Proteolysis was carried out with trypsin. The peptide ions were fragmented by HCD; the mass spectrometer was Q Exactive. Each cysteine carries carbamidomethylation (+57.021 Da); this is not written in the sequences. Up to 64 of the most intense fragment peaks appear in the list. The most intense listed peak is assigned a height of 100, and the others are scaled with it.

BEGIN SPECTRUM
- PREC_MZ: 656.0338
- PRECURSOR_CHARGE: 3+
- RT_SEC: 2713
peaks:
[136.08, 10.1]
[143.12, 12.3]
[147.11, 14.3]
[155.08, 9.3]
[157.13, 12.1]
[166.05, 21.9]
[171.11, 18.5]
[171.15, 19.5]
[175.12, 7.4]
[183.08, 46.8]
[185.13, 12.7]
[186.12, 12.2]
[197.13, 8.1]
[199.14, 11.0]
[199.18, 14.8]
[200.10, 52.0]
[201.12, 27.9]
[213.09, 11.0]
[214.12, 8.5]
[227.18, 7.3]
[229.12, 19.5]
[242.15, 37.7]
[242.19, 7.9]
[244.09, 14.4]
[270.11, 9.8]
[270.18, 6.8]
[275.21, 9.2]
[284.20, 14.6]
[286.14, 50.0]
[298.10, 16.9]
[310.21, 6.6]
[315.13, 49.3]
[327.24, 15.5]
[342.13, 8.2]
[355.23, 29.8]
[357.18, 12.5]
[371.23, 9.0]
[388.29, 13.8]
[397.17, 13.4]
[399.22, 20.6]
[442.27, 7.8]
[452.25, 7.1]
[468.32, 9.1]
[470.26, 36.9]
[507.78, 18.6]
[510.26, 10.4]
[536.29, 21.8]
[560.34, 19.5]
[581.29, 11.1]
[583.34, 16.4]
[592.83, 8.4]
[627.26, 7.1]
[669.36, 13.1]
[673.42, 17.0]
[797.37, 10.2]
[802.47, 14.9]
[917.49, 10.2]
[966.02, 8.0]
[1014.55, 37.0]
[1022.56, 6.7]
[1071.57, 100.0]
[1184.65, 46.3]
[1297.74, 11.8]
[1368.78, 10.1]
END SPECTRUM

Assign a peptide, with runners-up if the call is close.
{"AQDLGLAIIGPDELGDLKK": 0.99}

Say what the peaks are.
147.11 [y1], 275.21 [y2], 388.29 [y3], 560.34 [y5], 673.42 [y6], 802.47 [y7], 917.49 [y8], 1014.55 [y9], 507.78 [y9 2+], 1071.57 [y10], 536.29 [y10 2+], 1184.65 [y11], 592.83 [y11 2+], 1297.74 [y12], 1368.78 [y13], 200.10 [b2], 315.13 [b3], 669.36 [b7], 183.08 [b2-NH3], 298.10 [b3-NH3], 581.29 [b6-NH3], 143.12 [int(LG-CO)], 155.08 [int(GP)], 157.13 [int(LA-CO)], 171.11 [int(LG)], 185.13 [int(LA)], 199.18 [int(II-CO)], 201.12 [int(DL-CO)], 213.09 [int(PD)], 227.18 [int(II)], 229.12 [int(DL)], 242.15 [int(GLA)], 242.19 [int(LK)], 244.09 [int(QD)], 270.11 [int(GPD)], 284.20 [int(LGL)], 286.14 [int(DLG)], 342.13 [int(PDE)], 355.23 [int(LGLA)], 357.18 [int(QDL)], 399.22 [int(DLGL)], 627.26 [int(PDELGD)]

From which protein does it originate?
Exported protein (VSAL_I1830, B6ENM2), residues 353 to 371.

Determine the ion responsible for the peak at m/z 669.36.
The peak at m/z 669.36 belongs to b7, i.e. the first 7 residues (AQDLGLA), charge 1+.